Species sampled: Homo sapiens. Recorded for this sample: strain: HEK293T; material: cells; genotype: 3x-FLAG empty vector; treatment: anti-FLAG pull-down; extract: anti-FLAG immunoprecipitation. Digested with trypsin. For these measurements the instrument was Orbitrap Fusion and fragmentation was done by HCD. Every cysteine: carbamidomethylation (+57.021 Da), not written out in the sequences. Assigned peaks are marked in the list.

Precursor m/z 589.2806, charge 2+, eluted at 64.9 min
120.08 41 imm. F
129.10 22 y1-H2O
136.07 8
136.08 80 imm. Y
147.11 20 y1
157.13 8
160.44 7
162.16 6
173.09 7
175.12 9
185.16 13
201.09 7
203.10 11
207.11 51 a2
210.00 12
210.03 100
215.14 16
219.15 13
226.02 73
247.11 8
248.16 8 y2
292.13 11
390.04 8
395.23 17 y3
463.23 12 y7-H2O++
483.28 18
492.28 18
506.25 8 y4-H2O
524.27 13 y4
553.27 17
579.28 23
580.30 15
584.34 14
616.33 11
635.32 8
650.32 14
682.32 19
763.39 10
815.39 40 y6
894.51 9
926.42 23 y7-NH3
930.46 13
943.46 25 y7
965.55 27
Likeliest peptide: AYQYQEFTK
Estimated confidence: 0.99
Molecular formula: C55H76N12O17
Intensity explained: 40%
Observed mass: 1176.547 Da
Order not shown by the fragments: A1-Y2, Y4-Q5